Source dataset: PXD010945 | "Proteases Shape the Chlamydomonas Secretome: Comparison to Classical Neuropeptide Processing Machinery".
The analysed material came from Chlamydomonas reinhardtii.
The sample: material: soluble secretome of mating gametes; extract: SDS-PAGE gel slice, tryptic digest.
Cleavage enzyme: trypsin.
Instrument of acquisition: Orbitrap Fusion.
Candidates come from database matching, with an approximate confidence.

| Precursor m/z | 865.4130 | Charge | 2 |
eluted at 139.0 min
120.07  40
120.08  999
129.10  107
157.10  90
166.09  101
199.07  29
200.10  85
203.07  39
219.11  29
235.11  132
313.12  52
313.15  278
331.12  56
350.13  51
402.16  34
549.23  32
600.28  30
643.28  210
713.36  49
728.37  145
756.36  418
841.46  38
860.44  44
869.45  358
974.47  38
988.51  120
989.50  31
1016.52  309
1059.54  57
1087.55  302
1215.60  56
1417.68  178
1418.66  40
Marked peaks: 166.09: y1 +F | 313.15: y2 +F | 974.47: y8 | 157.10: b2 +GV | 643.28: b6 | 756.36: b7 +I | 869.45: b8 +L | 1016.52: b9 +F | 1087.55: b10 +A | 1215.60: b11 +Q | 1417.68: b13 +SD | 129.10: a2 | 728.37: a7 | 200.10: int(AQ) | 203.07: int(SD) | 219.11: int(FA) | 235.11: int(AY) | 313.12: int(QSD-18) | 331.12: int(QSD) | 350.13: int(AYD) | 402.16: int(AQSD) | 120.08: imm(F)
Match: GVAYDHILFAQSDFF
Probability correct: 99%
Alternatives: nothing close
Modifications: none | Formula: C83H112N18O23 | Calculated mass: 1728.8148 Da | Precursor mass error: -1.9 ppm | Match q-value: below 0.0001 | Protein's organism: Chlamydomonas reinhardtii | Order taken from the database: G1-V2, A3-H6, S12-D13